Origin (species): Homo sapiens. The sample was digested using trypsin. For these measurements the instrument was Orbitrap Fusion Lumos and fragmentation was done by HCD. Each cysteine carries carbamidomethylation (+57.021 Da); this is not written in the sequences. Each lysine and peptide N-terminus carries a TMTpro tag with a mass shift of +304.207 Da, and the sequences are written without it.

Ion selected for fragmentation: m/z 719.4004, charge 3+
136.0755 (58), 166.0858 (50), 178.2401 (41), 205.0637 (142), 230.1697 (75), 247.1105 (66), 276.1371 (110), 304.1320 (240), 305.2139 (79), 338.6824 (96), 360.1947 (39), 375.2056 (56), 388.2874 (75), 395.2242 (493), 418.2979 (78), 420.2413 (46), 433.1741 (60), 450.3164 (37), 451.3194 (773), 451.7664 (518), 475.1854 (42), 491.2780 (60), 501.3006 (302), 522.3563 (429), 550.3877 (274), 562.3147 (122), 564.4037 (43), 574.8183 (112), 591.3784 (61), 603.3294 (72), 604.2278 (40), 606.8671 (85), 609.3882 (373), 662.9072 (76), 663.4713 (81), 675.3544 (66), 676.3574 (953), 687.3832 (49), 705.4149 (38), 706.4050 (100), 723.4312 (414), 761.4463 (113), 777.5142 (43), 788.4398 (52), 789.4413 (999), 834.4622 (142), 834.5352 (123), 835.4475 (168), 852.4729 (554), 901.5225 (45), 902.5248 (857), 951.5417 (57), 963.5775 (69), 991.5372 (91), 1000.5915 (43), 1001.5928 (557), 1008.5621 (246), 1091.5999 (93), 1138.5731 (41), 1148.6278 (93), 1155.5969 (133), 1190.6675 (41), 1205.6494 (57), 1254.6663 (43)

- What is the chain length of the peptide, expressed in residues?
  A total of 15 residues.

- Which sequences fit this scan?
  DAANILVM[Oxidation]GVENSAK - confident

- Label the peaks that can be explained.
  789.44 -> b5, 676.36 -> b4, 902.52 -> b6, 451.32 -> y1, 1001.59 -> b7, 852.47 -> y5, 522.36 -> y2, 723.43 -> y4, 609.39 -> y3, 1008.56 -> y7, 304.13 -> int. VM[Oxidation]G, 835.45 -> y5-NH3, 205.06 -> int. M[Oxidation]G, 834.46 -> y5-H2O, 1155.60 -> y8, 562.31 -> b3, 761.45 -> a5, 706.41 -> y4-NH3, 1091.60 -> y8-CH4SO, 1148.63 -> b8, 991.54 -> y7-NH3, 305.21 -> tag ion, 247.11 -> int. VM[Oxidation], 591.38 -> y3-H2O, 433.17 -> int. M[Oxidation]GVE, 491.28 -> b2, 951.54 -> y6, 1205.65 -> b9, 420.24 -> b1, 1254.67 -> y9, 1190.67 -> y9-CH4SO, 1138.57 -> y8-NH3, 360.19 -> int. LVM[Oxidation], 705.41 -> y4-H2O

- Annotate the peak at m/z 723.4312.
  That peak, m/z 723.4312, is y4: the last 4 residues (NSAK), charge 1+.

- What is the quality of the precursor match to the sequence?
  The error is -0.5 ppm relative to the theoretical m/z of 719.4007.

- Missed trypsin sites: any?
  It has none.